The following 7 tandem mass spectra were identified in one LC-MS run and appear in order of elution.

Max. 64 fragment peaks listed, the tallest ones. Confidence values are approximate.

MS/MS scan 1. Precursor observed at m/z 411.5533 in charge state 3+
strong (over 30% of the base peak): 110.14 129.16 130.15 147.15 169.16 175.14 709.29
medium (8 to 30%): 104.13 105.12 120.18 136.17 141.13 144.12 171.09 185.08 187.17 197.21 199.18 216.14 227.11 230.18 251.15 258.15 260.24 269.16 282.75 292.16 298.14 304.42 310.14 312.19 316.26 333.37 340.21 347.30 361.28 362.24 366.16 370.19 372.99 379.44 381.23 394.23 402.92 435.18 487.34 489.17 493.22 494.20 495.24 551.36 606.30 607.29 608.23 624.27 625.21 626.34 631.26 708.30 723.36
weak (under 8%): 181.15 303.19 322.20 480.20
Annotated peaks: 147.15 -> y1 +K; 310.14 -> y2 +Y; 381.23 -> y3 +A; 494.20 -> y4 +L; 631.26 -> y5 +H; 316.26 -> y5 2+; 372.99 -> y6 2+ +L; 487.34 -> y8 2+ +ND; 551.36 -> y9 2+ +K; 260.24 -> b2 +MK; 489.17 -> b4 +ND; 370.19 -> b6 2+ +LH; 129.16 -> y1-H2O; 110.14 -> immonium H; 136.17 -> immonium Y; 495.24 -> y4 isotope
Top candidate: MKNDLHLAYK
Confidence in the match: 0.99
Close rivals: none in contention
Intensity explained: 33%
Source protein: Uncharacterized protein (SPN3US_0165, G5DEQ8)
Protein positions: 1-10
Organism: Salmonella phage

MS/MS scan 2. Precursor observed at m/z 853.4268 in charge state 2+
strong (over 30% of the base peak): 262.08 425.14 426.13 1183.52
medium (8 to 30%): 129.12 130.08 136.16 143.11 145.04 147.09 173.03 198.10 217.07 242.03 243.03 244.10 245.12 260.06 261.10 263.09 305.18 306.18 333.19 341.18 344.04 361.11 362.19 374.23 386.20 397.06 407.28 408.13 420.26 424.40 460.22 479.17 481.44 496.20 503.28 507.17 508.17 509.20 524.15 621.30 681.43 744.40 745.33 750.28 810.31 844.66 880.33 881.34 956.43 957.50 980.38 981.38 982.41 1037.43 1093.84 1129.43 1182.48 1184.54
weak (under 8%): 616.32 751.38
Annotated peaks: 147.09 -> y1 +K; 374.23 -> y4 +AGV; 503.28 -> y5 +E; 616.32 -> y6 +I; 744.40 -> y7 +K; 956.43 -> y9 +PD; 1182.48 -> y11 +PE; 262.08 -> b2 +M[Oxidation]N; 425.14 -> b3 +Y; 524.15 -> b4 +V; 621.30 -> b5 +P; 750.28 -> b6 +E; 129.12 -> y1-H2O; 244.10 -> b2-H2O; 408.13 -> b3-NH3; 507.17 -> b4-NH3; 397.06 -> a3; 496.20 -> a4; 844.66 -> precursor-H2O 2+; 136.16 -> immonium Y
Top candidate: M[Oxidation]NYVPEPDKIEAGVK
Confidence in the match: 0.99
Close rivals: none in contention
Intensity explained: 41%

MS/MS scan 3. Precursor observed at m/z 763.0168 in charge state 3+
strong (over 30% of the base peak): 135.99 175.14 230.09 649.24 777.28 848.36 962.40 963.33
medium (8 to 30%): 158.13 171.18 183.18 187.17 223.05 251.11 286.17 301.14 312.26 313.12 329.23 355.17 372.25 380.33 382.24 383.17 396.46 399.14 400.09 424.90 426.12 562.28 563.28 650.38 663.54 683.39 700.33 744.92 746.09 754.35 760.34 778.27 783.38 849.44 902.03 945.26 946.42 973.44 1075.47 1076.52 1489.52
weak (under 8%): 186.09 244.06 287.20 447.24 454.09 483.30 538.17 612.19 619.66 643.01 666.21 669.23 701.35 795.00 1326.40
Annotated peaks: 175.14 -> y1 +R; 312.26 -> y2 +H; 399.14 -> y3 +S; 562.28 -> y4 +Y; 649.24 -> y5 +S; 777.28 -> y6 +Q; 848.36 -> y7 +A; 424.90 -> y7 2+; 1075.47 -> y9 +LN; 538.17 -> y9 2+; 619.66 -> y10 2+ +Y; 744.92 -> y12 2+ +YS; 171.18 -> b2 +LG; 286.17 -> b3 +D; 700.33 -> b7; 158.13 -> y1-NH3; 760.34 -> y6-NH3; 383.17 -> b4-NH3; 454.09 -> b5-NH3; 382.24 -> y3-NH3 or b4-H2O; 663.54 -> y11 2+ or b12 2+; 962.40 -> y8 or b9; 135.99 -> immonium Y; 650.38 -> y5 isotope; 701.35 -> b7 isotope; 778.27 -> y6 isotope; 849.44 -> y7 isotope; 1076.52 -> y9 isotope
Top candidate: LGDNANDVYSYLNAQSYSHR
Confidence in the match: 0.99
Close rivals: none in contention
Intensity explained: 58%
Source protein: Uncharacterized protein (SPN3US_0022, G5DEB5)
Protein positions: 496-515
Organism: Salmonella phage

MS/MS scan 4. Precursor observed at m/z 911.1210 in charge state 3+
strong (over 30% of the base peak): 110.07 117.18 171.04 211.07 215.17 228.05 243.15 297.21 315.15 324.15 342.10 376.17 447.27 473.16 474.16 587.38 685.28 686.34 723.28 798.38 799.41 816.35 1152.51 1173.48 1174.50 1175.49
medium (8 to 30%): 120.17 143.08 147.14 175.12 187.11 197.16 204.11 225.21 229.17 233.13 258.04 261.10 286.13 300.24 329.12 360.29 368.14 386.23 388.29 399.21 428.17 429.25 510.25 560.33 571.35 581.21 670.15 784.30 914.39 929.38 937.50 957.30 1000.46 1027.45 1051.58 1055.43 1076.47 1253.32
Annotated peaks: 175.12 -> y1 +R; 473.16 -> y4 +ALN; 685.28 -> y6 +PD; 798.38 -> y7 +L; 1076.47 -> y9 +YD; 1173.48 -> y10 +P; 587.38 -> y10 2+; 957.30 -> y16 2+; 228.05 -> b2 +VQ; 315.15 -> b3 +S; 386.23 -> b4 +A; 723.28 -> b13 2+; 211.07 -> b2-NH3; 368.14 -> b4-H2O; 110.07 -> immonium H; 686.34 -> y6 isotope; 799.41 -> y7 isotope
Top candidate: VQSAFGNDVQHVYLPYDLPDALNR
Confidence in the match: 0.90
Close rivals: none in contention
Intensity explained: 37%

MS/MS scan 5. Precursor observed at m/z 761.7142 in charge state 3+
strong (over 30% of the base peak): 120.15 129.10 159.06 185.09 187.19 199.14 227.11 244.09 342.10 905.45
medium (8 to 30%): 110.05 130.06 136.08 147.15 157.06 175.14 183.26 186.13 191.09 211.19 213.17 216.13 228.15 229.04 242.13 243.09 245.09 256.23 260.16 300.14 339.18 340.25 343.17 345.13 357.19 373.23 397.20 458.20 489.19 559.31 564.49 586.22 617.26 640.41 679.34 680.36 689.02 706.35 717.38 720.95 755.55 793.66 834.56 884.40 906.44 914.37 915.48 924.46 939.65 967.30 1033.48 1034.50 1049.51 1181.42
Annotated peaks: 147.15 -> y1 +K; 244.09 -> y2 +P; 357.19 -> y3 +L; 640.41 -> y5 +PW; 924.46 -> y7 +M[Oxidation]H; 720.95 -> y12 2+; 1033.48 -> y18 2+; 373.23 -> b4; 187.19 -> b4 2+; 129.10 -> y1-H2O; 227.11 -> y2-NH3; 339.18 -> y3-H2O; 191.09 -> a2; 110.05 -> immonium H; 120.15 -> immonium F; 159.06 -> immonium W
Top candidate: AFGPLEEVWGSSVM[Oxidation]HPWLPK
Confidence in the match: 0.90
Close rivals: none in contention
Intensity explained: 34%

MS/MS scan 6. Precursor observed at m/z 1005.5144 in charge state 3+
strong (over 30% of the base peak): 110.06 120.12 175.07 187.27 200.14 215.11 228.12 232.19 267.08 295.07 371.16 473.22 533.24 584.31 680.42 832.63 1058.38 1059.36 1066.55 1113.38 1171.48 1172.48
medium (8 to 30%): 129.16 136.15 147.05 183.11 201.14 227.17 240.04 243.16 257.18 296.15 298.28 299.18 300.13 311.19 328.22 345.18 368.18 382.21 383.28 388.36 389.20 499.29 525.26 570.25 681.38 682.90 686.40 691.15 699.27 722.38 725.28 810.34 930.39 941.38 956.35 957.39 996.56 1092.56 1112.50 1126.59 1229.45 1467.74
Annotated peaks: 175.07 -> y1 +R; 388.36 -> y4 +AAA; 584.31 -> y6 +PV; 699.27 -> y7 +D; 941.38 -> y9 +EI; 1066.55 -> y19 2+; 243.16 -> b2 +IE; 371.16 -> b3 +Q; 499.29 -> b4 +Q; 570.25 -> b5 +A; 1126.59 -> b10; 228.12 -> y2-H2O; 299.18 -> y3-H2O; 215.11 -> a2; 110.06 -> immonium H
Top candidate: IEQQAAELGWEALHQQLQEIDPVAAAR
Confidence in the match: 0.90
Close rivals: none in contention
Intensity explained: 27%

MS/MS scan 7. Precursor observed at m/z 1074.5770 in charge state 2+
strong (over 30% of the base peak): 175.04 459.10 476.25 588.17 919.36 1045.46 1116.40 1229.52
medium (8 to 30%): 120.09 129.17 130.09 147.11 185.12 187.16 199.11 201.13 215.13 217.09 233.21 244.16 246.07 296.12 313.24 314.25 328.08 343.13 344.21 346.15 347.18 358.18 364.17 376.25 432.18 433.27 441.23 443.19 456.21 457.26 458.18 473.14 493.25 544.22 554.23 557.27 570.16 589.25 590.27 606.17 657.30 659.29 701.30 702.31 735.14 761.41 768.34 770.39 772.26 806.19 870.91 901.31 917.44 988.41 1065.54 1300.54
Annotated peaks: 147.11 -> y1 +K; 476.25 -> y4 +ESI; 917.44 -> y8; 988.41 -> y9 +A; 1045.46 -> y10 +G; 1116.40 -> y11 +A; 1229.52 -> y12 +I; 1300.54 -> y13 +A; 376.25 -> b3 +LFD; 606.17 -> b5 +TE; 919.36 -> b8 +LEA; 458.18 -> y4-H2O; 358.18 -> b3-H2O; 459.10 -> b4-H2O; 588.17 -> b5-H2O; 701.30 -> b6-H2O; 901.31 -> b8-H2O; 233.21 -> a2; 1065.54 -> precursor-H2O 2+; 120.09 -> immonium F
Top candidate: LFDTELEAIAGANTLLESIK
Confidence in the match: 0.99
Close rivals: none in contention
Intensity explained: 42%

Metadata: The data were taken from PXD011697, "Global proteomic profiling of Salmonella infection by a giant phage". Source species: Salmonella phage SPN3US. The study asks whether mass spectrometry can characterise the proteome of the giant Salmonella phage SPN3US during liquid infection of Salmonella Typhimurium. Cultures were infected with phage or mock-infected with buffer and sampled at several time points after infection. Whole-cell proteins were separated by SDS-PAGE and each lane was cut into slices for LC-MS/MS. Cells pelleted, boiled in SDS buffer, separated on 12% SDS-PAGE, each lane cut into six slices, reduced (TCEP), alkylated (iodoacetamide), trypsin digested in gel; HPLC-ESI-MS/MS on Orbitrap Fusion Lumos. The sample: material: cells; medium: M9CA medium with glucose. The digesting enzyme was trypsin. MS instrument: Orbitrap Fusion Lumos. Fragments were measured at unit resolution, so match them within 0.5 m/z.